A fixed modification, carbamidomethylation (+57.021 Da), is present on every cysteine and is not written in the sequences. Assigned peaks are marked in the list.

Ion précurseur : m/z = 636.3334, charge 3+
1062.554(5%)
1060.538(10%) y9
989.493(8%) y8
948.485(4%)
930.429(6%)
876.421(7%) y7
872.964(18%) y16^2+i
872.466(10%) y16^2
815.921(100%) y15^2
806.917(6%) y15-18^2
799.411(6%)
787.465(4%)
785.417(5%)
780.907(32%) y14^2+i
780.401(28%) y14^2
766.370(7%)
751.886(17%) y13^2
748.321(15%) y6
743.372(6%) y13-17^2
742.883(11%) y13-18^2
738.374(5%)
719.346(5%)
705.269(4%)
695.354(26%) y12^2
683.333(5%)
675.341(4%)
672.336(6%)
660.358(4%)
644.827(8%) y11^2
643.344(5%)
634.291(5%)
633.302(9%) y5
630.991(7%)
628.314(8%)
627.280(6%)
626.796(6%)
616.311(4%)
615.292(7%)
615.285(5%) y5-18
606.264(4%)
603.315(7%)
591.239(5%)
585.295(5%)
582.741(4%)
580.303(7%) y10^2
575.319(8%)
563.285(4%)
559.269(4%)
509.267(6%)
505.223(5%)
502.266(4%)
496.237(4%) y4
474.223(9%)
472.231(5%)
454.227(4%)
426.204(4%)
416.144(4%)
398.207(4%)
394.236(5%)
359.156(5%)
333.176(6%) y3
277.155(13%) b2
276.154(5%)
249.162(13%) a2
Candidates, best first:
1) YLAGITEVALKDHYADK, 0.99
Elemental formula: C87H135N21O27; Monoisotopic mass: 1905.9836 Da; Error: -2.8 ppm; Share of listed intensity explained: 62%

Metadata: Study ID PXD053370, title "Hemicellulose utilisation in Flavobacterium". Species sampled: Flavobacterium sp. F52. Recorded for this sample: strain: DSM2064 (UW101); material: whole cells; medium: minimal A medium with glucose. The digesting enzyme was trypsin. The peptides were measured on Orbitrap Fusion.